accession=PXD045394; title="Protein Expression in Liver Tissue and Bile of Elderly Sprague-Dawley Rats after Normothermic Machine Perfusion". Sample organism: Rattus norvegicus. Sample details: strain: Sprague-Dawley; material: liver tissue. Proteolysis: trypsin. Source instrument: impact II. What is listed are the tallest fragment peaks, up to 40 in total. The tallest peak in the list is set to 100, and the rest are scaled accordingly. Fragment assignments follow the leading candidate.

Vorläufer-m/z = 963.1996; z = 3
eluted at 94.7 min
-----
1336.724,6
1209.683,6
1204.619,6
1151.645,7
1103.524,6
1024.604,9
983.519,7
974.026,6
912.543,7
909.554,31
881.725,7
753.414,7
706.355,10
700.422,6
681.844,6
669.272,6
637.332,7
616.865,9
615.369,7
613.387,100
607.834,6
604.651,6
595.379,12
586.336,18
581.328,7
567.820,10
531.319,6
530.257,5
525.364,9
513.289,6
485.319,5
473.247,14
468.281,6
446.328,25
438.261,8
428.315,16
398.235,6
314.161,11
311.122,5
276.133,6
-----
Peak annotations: 473.247 (y4); 586.336 (y5 +L); 909.554 (y8 +PLL); 1151.645 (y10 +QN); 1336.724 (y12 +QG); 398.235 (y7-NH3++); 567.820 (y10-NH3++); 468.281 (int. IKEP)
Ranked matches:
1) IIKEPAPDSGLLGLFQGQNPLLLNSRP | uncertain
Measured neutral mass: 2886.577 Da